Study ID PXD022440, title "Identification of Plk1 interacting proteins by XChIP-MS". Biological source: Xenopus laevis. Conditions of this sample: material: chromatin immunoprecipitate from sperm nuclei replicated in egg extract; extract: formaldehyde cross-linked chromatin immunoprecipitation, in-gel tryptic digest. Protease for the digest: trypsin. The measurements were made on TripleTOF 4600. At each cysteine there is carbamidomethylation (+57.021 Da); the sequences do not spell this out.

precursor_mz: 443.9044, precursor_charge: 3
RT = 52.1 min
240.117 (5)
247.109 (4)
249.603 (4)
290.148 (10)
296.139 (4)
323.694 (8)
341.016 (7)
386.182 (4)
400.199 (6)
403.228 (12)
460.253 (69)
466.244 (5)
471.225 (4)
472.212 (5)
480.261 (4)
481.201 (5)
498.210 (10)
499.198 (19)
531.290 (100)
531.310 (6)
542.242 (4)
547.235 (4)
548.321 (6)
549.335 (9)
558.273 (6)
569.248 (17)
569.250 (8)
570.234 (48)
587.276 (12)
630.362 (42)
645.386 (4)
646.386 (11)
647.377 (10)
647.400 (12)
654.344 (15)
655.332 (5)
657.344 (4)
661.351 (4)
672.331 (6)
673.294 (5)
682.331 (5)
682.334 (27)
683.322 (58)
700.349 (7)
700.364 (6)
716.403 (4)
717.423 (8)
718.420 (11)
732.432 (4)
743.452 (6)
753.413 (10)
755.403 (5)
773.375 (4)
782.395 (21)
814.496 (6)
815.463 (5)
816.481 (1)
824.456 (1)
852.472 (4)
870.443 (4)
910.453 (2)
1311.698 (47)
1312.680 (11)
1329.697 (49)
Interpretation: QYSHALVAGIDR, 99%
Precursor mass error: +5.8 ppm | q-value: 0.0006 | Measured neutral mass: 1328.691 Da
Labelled peaks:
290.15 → y2+
296.14 → internal SHA
403.23 → y3+
460.25 → y4+
498.21 → b4-H2O+
499.20 → b4-NH3+
531.29 → y5+
569.25 → b5-H2O+
570.23 → b5-NH3+
630.36 → y6+
682.33 → b6-H2O+
683.32 → b6-NH3+
700.35 → b6+
743.45 → y7+
782.40 → b7-NH3+
814.50 → y8+
870.44 → b8+
910.45 → b9-NH3+
1329.70 → precursor+